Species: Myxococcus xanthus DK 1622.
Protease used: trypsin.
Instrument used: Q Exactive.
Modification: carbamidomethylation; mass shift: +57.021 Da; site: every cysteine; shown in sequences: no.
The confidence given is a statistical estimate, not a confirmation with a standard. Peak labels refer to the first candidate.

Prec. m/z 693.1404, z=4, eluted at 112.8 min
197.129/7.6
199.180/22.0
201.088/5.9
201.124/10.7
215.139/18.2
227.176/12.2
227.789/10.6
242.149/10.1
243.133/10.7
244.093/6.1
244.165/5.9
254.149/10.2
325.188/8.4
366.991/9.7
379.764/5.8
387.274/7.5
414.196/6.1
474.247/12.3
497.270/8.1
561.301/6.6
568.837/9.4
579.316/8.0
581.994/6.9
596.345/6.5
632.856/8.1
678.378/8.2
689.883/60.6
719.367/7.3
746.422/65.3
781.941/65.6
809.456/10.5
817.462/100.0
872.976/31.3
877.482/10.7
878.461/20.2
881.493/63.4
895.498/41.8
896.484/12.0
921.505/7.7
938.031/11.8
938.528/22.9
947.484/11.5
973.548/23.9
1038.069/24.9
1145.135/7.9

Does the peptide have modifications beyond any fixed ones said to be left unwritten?
No, there is none to report.

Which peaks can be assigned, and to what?
387.274,y3 +VLR
632.856,y10(2+)
689.883,y11(2+) +N
746.422,y12(2+) +L
781.941,y13(2+) +A
817.462,y14(2+) +A
881.493,y15(2+) +Q
938.031,y16(2+) +L
973.548,y17(2+) +A
1038.069,y18(2+) +E
215.139,b2 +LT
596.345,b6
895.498,b9 +VEA
872.976,y15-NH3(2+)
197.129,b2-H2O
254.149,b3-H2O
579.316,b6-NH3
678.378,b7-NH3
877.482,b9-H2O
878.461,b9-NH3
244.165,a3
201.088,EA internal
242.149,LQ internal
244.093,NE internal
325.188,PLN internal
414.196,NVEA internal
938.528,y16(2+) iso1

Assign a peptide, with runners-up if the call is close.
LTGPLNVEALQAALNEVVQRHEVLR, confident, 99%